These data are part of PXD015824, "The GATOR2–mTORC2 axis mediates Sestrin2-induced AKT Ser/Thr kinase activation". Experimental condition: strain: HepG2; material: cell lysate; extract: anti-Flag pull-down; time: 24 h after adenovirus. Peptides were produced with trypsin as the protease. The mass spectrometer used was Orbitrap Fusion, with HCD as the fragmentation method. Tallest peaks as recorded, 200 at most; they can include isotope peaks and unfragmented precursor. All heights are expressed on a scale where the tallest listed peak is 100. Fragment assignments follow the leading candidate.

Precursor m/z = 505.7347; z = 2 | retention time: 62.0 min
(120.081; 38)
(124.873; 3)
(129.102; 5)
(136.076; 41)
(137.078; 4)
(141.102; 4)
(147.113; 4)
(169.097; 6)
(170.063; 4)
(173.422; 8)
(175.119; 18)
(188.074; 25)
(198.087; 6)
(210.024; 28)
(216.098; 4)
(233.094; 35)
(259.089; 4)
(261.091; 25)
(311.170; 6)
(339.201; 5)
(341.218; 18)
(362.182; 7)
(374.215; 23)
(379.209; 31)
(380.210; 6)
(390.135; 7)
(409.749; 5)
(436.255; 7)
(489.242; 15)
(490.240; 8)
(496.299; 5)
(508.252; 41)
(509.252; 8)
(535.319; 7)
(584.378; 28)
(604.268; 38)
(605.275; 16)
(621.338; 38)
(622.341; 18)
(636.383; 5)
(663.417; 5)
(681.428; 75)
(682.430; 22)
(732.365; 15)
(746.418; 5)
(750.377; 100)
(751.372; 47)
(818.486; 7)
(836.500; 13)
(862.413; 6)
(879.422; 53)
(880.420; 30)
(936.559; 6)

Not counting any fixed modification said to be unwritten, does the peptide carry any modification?
None.

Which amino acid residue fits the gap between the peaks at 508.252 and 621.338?
The residue matching the gap of 113.086 is leucine or isoleucine (L/I), residue mass 113.084.

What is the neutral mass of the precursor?
1009.455 Da, which is the difference m/z − 1.00728 multiplied by 2.

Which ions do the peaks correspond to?
175.119 [y1] | 379.209 [y3] | 508.252 [y4] | 621.338 [y5] | 311.170 [y5++] | 750.377 [y6] | 879.422 [y7] | 261.091 [b2] | 390.135 [b3] | 362.182 [y3-NH3] | 490.240 [y4-H2O] | 732.365 [y6-H2O] | 233.094 [a2] | 120.081 [Imm-F] | 380.210 [y3 M+1] | 509.252 [y4 M+1] | 622.341 [y5 M+1] | 880.420 [y7 M+1]

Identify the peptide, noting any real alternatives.
MEEIEGFR
ID confidence: 99%